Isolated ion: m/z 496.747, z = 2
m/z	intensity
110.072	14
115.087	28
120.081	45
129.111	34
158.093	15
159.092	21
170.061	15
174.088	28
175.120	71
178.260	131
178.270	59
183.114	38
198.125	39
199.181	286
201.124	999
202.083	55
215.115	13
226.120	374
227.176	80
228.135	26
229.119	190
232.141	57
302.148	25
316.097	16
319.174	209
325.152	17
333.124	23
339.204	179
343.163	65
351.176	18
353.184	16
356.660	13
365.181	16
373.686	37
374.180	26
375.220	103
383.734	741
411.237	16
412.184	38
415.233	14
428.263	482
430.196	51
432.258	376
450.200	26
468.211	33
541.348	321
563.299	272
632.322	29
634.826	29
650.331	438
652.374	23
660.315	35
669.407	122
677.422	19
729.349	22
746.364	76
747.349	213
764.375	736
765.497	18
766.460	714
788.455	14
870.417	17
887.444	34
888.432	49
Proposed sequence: DLNSMLSGR
How sure: 0.99
Modifications: none
Calculated mass: 991.4757 Da
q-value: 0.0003
From protein: Hypothetical conserved protein (RHE_CH02340, Q2K7R6)
Protein positions: 1675-1683
Measured neutral mass: 991.479 Da
Identified fragments: [(158.093, "y1-NH3"), (174.088, "internal NS-CO"), (175.120, "y1"), (201.124, "a2"), (202.083, "internal NS"), (215.115, "y2-NH3"), (228.135, "internal LN"), (229.119, "b2"), (232.141, "y2"), (302.148, "y3-NH3"), (319.174, "y3"), (325.152, "b3-H2O"), (333.124, "internal NSM"), (343.163, "b3"), (373.686, "y7-H2O^2"), (374.180, "y7-NH3^2"), (412.184, "b4-H2O"), (415.233, "y4-NH3"), (430.196, "b4"), (432.258, "y4"), (563.299, "y5"), (632.322, "y6-H2O"), (650.331, "y6"), (746.364, "y7-H2O"), (747.349, "y7-NH3"), (764.375, "y7")]
Likely interfering peptide: IIPQIPVGR, 2+, precursor 496.82. Ions: b2 227.176, y4 428.263, y5 541.348, y6 669.407, y7 766.460

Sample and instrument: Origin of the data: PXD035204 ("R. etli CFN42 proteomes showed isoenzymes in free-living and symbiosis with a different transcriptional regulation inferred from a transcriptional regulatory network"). In terms of species, the sample is from Rhizobium etli CFN 42. Sample conditions: strain: CFN42; material: bacteroids from root nodules; setting: symbiosis with Phaseolus vulgaris; time: 18 days post-inoculation. The proteins had been digested by trypsin. Acquisition: HCD on LTQ.